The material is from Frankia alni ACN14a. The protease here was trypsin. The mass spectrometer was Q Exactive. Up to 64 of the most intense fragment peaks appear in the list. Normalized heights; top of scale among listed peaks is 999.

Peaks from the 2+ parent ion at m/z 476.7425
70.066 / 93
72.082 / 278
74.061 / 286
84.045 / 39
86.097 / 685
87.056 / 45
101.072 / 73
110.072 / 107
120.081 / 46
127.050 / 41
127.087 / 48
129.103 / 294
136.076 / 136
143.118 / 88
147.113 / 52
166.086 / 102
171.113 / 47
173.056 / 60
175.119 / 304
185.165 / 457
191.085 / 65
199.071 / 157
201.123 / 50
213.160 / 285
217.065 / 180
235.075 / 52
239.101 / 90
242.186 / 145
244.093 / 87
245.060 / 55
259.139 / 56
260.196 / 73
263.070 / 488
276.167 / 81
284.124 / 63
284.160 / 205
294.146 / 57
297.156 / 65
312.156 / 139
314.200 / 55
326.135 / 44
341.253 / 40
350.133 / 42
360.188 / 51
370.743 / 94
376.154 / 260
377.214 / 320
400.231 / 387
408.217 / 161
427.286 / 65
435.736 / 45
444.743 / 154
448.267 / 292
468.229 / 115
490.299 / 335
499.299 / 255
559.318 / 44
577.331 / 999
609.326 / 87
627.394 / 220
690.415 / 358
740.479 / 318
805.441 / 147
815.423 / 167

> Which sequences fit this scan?
1. M[Oxidation]DLSLTTR (99%)

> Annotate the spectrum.
74.061 is immonium T; 86.097 is immonium L/I; 175.119 is y1; 199.071 is b2-CH4SO; 201.123 is internal LS; 235.075 is a2; 245.060 is b2-H2O; 259.139 is y2-NH3; 263.070 is b2; 276.167 is y2; 312.156 is b3-CH4SO; 360.188 is y3-NH3; 376.154 is b3; 377.214 is y3; 444.743 is prec-CH4SO²⁺; 468.229 is prec-NH3²⁺; 490.299 is y4; 559.318 is y5-H2O; 577.331 is y5; 690.415 is y6; 805.441 is y7